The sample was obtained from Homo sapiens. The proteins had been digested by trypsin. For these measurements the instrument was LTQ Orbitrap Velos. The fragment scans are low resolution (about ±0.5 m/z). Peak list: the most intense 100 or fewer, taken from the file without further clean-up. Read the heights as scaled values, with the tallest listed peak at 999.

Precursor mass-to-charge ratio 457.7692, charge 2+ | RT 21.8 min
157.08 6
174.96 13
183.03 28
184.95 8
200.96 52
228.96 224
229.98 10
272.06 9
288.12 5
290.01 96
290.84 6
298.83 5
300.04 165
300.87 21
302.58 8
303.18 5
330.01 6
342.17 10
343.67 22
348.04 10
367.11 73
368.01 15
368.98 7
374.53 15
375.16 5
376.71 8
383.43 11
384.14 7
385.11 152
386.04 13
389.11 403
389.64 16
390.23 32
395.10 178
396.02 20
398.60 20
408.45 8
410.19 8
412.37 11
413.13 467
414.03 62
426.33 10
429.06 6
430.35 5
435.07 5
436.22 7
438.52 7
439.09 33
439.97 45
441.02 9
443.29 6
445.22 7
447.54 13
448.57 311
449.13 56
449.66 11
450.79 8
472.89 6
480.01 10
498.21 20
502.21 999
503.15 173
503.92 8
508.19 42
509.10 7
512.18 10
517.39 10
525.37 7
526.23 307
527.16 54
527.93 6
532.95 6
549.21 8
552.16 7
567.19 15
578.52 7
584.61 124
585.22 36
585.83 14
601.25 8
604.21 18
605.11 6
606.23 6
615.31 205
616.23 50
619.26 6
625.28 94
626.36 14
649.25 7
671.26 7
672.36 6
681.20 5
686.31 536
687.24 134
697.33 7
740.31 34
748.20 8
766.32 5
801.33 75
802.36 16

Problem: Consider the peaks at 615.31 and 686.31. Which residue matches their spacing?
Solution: Difference 71.00, in line with alanine (A) (residue mass 71.04).

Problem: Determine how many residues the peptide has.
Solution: It contains 8 residues.

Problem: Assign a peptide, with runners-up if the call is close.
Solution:
  LDALVLDR | very likely
  LDALLVDR | long shot
Two adjacent residues could be the other way round.

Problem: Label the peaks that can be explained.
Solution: 200.96 a2 | 228.96 b2 | 290.01 y2 | 300.04 b3 | 343.67 y6^2 | 385.11 y3-18 or a4 | 395.10 b4-18 | 396.02 b4-18 isotope | 413.13 b4 | 414.03 b4 isotope | 448.57 prec-18^2 | 502.21 y4 | 503.15 y4 isotope | 615.31 y5 | 616.23 y5 isotope | 625.28 b6 | 626.36 b6 isotope | 686.31 y6 | 687.24 y6 isotope | 740.31 b7 | 801.33 y7 | 802.36 y7 isotope

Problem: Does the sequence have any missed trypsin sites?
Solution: No missed cleavages.

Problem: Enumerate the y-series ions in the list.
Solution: y2, y4, y5, y6 and y7.